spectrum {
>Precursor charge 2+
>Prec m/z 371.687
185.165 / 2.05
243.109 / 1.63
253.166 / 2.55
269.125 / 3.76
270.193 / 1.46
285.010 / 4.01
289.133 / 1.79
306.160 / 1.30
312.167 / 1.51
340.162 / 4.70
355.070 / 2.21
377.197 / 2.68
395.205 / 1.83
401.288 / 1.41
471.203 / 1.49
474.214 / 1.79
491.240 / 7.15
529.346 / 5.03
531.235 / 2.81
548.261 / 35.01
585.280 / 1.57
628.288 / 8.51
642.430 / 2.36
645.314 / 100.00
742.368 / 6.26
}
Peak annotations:
* 306.160 = y2 +MR
* 377.197 = y3 +A
* 491.240 = y4 +N
* 548.261 = y5 +G
* 645.314 = y6 +P
* 289.133 = y2-NH3
* 474.214 = y4-NH3
* 531.235 = y5-NH3
* 628.288 = y6-NH3
* 742.368 = parent
* 243.109 = GNA internal
* 269.125 = PGN internal
* 340.162 = PGNA internal
* 471.203 = PGNAM internal
Best candidate: PPGNAMR, 0.99
PTMs: none
Formula: C30H51N11O9S
Calculated mass: 741.3592 Da
Share of listed intensity explained: 87%
Bonds covered: 5 of 6
Protein: Acetyl-CoA carboxylase (ACC1, Q00955)
Location: 175-181
Neutral mass: 741.359 Da
Cleavage: one end was not made by the enzyme
Residues whose order the peaks leave open: M6-R7

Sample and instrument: The origin of the sample is Saccharomyces cerevisiae. Cleavage enzyme: trypsin. Measured on Orbitrap Fusion Lumos. Peaks come from MaxQuant's processed lists, in which most multiply charged fragments are given as 1+.